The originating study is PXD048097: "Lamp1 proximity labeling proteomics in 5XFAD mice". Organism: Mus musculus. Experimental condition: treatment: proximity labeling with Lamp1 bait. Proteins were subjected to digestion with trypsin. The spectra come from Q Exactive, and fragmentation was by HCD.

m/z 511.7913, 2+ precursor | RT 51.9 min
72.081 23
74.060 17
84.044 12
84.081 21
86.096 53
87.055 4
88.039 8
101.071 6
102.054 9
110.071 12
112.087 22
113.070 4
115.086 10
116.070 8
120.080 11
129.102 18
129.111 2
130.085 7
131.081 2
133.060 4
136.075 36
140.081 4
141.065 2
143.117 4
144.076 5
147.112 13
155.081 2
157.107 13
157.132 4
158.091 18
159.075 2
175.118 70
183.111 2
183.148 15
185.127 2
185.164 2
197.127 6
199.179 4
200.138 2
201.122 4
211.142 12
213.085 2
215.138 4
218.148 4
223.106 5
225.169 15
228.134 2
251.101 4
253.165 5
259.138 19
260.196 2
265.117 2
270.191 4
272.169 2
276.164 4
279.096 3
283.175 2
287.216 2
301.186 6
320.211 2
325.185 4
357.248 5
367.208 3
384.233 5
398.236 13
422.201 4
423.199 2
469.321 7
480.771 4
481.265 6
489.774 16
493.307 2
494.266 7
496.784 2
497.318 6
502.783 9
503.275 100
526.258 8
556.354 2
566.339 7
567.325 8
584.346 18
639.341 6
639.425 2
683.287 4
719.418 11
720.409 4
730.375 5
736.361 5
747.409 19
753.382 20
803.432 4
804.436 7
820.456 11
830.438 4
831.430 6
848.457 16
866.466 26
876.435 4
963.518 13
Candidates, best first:
* RLNISYTR	99%
PTMs: none; Theoretical neutral mass: 1021.5669 Da; Error: +1.1 ppm; Explained intensity: 61%; Protein match: Methylcrotonoyl-CoA carboxylase subunit alpha, mitochondrial (Mccc1, Q99MR8); Organism: Mus musculus
Marked peaks: {"175.118": "y1", "276.164": "y2", "526.258": "y4", "639.341": "y5", "753.382": "y6", "866.466": "y7", "270.191": "b2", "384.233": "b3", "497.318": "b4", "584.346": "b5", "747.409": "b6", "848.457": "b7", "157.107": "y1-H2O", "158.091": "y1-NH3", "259.138": "y2-NH3", "422.201": "y3-NH3", "736.361": "y6-NH3", "253.165": "b2-NH3", "367.208": "b3-NH3", "566.339": "b5-H2O", "567.325": "b5-NH3", "830.438": "b7-H2O", "831.430": "b7-NH3", "129.111": "a1", "469.321": "a4", "556.354": "a5", "719.418": "a6", "820.456": "a7", "502.783": "prec-H2O^2", "503.275": "prec-NH3^2", "183.111": "int(IS-H2O)", "200.138": "int(LN-CO)", "201.122": "int(IS)", "223.106": "int(SY-CO)", "228.134": "int(LN)", "251.101": "int(SY)", "265.117": "int(YT)", "74.060": "imm. T", "86.096": "imm. L/I", "87.055": "imm. N", "112.087": "imm. R-NH3", "136.075": "imm. Y"}